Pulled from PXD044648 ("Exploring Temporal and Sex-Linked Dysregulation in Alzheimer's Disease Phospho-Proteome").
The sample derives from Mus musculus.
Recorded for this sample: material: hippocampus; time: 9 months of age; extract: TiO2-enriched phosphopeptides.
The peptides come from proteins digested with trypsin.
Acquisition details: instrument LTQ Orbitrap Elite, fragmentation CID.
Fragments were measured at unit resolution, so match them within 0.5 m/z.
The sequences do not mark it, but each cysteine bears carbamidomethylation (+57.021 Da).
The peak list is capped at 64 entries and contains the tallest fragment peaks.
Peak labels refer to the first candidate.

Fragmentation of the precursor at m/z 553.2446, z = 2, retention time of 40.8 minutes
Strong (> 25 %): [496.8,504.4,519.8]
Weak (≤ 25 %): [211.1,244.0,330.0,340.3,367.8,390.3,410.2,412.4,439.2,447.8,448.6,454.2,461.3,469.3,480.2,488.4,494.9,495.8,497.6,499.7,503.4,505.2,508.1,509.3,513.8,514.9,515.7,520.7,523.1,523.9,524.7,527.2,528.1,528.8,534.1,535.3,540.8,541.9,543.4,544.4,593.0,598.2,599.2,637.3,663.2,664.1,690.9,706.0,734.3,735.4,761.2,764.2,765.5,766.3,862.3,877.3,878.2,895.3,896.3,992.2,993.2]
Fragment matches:
ion	m/z
y(2)	244.0
y(4)	508.1
y(7)	895.3
y(8)++	496.8
b(3)	340.3
b(5)	598.2
y(4)-H3PO4	410.2
y(7)-H2O	877.3
y(8)-H3PO4++	447.8
b(7)-H3PO4	764.2
p-H3PO4++	504.4
y(4) M+1	509.3
b(5) M+1	599.2
y(7) M+1	896.3
Likeliest peptide: LPEEEPS[+79.9663]PK
Reliability: almost certain
Modifications: phosphorylation on S7
Intensity explained: 48%
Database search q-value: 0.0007
Protein match: Formin-2 (Fmn2, Q9JL04)
Location: 608-616